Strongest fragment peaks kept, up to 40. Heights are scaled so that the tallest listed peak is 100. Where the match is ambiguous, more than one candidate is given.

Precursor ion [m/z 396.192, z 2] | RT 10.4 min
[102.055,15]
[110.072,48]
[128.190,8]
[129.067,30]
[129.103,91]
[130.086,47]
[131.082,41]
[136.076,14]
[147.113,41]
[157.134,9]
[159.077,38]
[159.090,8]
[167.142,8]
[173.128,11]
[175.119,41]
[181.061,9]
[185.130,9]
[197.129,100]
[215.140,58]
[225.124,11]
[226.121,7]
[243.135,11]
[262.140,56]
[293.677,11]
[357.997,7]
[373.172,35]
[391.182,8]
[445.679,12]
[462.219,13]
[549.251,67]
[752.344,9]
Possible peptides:
* ELSAEDK (95%)
Modifications: none
Formula: C32H54N8O15
Monoisotopic mass: 790.3709 Da
Share of listed intensity explained: 61%
Measured neutral mass: 790.369 Da
Order not fixed by the main ion series: E1-L2
Marked peaks:
129.103  y1-H2O+
549.251  y5+
215.140  a2+
262.140  y2+
130.086  y1-NH3+
131.082  internal-SA-CO
147.113  y1+
159.077  internal-SA
373.172  y3-H2O+
102.055  a1+
462.219  y4+
225.124  b2-H2O+
243.135  b2+
391.182  y3+

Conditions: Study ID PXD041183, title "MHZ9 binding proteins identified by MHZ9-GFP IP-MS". Taxonomy: Oryza sativa. Sample conditions: material: etiolated seedlings; treatment: ethylene; dose: 10 μL/L; time: 8 h ethylene, 2-day-old seedlings; extract: GFP-Trap immunoprecipitation. Proteins were proteolysed with trypsin. Spectrometer: Q Exactive.